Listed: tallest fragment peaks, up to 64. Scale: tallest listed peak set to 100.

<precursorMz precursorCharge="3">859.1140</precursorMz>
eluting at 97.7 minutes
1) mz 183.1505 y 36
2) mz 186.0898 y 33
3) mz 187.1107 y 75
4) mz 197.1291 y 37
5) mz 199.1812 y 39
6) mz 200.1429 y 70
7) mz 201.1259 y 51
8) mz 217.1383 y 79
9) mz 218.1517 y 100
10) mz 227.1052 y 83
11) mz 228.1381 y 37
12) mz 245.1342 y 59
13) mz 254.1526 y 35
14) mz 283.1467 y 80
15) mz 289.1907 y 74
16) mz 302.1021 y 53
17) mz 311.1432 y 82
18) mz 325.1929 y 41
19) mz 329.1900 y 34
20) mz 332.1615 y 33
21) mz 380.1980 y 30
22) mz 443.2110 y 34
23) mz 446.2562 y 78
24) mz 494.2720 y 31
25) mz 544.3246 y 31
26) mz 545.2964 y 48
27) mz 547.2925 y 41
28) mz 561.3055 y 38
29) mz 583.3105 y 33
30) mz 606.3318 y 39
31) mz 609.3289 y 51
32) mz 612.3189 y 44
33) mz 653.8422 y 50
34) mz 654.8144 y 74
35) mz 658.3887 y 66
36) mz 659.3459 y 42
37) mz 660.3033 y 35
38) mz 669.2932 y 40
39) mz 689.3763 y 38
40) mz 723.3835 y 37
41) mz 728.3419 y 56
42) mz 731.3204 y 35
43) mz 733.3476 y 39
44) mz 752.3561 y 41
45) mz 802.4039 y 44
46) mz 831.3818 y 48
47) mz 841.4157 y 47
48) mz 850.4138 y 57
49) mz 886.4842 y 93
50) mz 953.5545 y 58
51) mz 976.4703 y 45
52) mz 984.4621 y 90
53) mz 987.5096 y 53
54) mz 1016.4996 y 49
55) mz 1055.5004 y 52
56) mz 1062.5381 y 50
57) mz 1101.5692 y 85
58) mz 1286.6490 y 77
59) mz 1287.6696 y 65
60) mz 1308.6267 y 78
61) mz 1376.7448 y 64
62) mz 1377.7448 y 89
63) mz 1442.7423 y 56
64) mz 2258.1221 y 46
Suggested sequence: DVPFSLC[+57.0215]QSVGVGQNTDIQQIAAK - 90%
Modifications: carbamidomethylation on C7
Calculated monoisotopic mass: 2574.2748 Da
Precursor error: +17.6 ppm
Intensity explained: 23%
Backbone bonds with an ion: 9 of 23
Protein: Homeobox protein TGIF1 (TGIF1, Q15583)
Protein's organism: Homo sapiens
Order not fixed by the main ion series: D1-L6, C7-V10, G11-V12, G13-Q14, D17-I18, Q19-I21, A23-K24
Explained peaks: a2+ (187.1107), y2-NH3+ (201.1259), y2+ (218.1517), y3+ (289.1907), y9++ (494.2720), y11-H2O++ (606.3318), y6+ (658.3887), b6+ (659.3459), y8+ (886.4842), y10+ (1101.5692), y12+ (1286.6490), y14+ (1442.7423)

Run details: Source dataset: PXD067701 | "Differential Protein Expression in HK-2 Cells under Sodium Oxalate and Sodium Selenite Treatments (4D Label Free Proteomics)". Material from Homo sapiens was analysed. The sample: strain: HK-2; material: cells. Digestion of the proteins employed trypsin. Instrument and fragmentation method: Q Exactive, HCD.